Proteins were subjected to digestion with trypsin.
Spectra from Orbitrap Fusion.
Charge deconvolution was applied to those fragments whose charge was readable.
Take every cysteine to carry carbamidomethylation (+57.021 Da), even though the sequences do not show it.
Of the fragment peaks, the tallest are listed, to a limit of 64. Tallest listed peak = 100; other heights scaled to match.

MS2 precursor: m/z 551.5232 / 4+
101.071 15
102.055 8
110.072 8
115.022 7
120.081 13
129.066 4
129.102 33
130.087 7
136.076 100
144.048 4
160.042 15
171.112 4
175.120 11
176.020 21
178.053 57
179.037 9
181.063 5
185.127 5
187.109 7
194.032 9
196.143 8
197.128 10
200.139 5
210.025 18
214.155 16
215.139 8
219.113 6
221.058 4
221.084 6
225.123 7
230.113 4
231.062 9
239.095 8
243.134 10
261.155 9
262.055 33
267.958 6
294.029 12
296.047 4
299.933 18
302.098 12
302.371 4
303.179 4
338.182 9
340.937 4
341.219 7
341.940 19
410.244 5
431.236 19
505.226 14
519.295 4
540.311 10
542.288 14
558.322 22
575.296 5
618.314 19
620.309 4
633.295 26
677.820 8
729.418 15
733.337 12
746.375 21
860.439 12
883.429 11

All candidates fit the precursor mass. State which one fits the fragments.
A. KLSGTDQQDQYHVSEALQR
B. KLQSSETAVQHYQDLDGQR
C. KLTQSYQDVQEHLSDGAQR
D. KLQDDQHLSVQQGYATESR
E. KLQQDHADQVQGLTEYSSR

C = KLTQSYQDVQEHLSDGAQR.

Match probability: 99%
Matched peaks: 101.071 = imm(Q); 102.055 = imm(E); 110.072 = imm(H); 136.076 = imm(Y); 175.120 = y1; 303.179 = y2; 338.182 = int(HLS); 431.236 = y4; 540.311 = b5-H2O; 558.322 = b5; 620.309 = y11++; 633.295 = y6; 677.820 = y12++; 733.337 = y13-NH3++; 746.375 = y7; 883.429 = y8